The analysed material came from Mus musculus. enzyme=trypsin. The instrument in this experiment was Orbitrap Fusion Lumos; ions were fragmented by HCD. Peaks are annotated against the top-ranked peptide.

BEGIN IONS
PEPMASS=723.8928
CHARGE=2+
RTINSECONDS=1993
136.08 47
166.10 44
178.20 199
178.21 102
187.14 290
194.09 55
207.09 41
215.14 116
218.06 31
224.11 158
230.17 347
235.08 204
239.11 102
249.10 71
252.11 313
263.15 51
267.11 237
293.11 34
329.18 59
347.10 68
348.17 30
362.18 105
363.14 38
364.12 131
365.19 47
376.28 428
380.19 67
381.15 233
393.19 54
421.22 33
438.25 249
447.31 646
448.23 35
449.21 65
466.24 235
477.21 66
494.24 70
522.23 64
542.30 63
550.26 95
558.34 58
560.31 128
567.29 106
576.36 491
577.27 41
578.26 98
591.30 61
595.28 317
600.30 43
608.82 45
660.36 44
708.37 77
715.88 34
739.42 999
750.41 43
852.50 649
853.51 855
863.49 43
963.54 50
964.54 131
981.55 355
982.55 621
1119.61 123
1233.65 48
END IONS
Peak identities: 376.28 is y1; 447.31 is y2; 576.36 is y3; 739.42 is y4; 852.50 is y5; 981.55 is y6; 215.14 is b2; 329.18 is b3; 466.24 is b4; 595.28 is b5; 708.37 is b6; 558.34 is y3-H2O; 963.54 is y6-H2O; 448.23 is b4-H2O; 449.21 is b4-NH3; 577.27 is b5-H2O; 578.26 is b5-NH3; 187.14 is a2; 438.25 is a4; 567.29 is a5; 224.11 is NH-CO internal; 239.11 is HE-CO internal; 249.10 is HE-H2O internal; 252.11 is NH internal; 267.11 is HE internal; 293.11 is YE internal; 362.18 is HEI-H2O internal; 363.14 is NHE-H2O internal; 365.19 is LNH internal; 380.19 is HEI internal; 381.15 is NHE internal; 494.24 is LNHE internal; 136.08 is immonium Y; 230.17 is cleaved tag
Sequence: TLNHEIYEAK(tmt)
Certainty: firm, 99%
Modifications: a TMT 6/10/11-plex tag on K10; Chemical formula: C62[13C]4H104N15[15N]O20; Calculated monoisotopic mass: 1445.7717 Da; Precursor error: -0.5 ppm; Share of listed intensity explained: 67%; Bond coverage: 8 of 9; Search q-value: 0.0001; Species: Mus musculus; Precursor neutral mass: 1445.771 Da; Residues the ladder does not order: T1-L2